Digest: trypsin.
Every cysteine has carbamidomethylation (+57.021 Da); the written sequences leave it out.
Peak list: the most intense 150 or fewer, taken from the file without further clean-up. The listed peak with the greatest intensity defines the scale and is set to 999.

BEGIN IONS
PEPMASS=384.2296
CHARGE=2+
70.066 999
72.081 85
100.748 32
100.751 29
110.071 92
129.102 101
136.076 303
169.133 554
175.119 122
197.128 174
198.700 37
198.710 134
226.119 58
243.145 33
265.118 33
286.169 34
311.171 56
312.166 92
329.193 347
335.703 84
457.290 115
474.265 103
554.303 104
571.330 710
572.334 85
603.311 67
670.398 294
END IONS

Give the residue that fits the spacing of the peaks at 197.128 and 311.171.
Difference 114.043, in line with asparagine (N) (residue mass 114.043).

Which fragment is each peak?
70.066 → Imm-P
72.081 → Imm-V
169.133 → a2+
175.119 → y1+
197.128 → b2+
243.145 → int(NK)
286.169 → y5++
311.171 → b3+
312.166 → y3-NH3+
329.193 → y3+
335.703 → y6++
457.290 → y4+
554.303 → y5-NH3+
571.330 → y5+
572.334 → y5+ isotope
670.398 → y6+

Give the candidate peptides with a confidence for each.
PVNKPGR [0.98]

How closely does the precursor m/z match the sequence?
Against the calculated m/z of 384.2298, the error is -0.4 ppm.

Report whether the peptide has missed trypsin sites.
Count: 0.

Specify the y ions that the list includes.
y1, y3, y4, y5 and y6.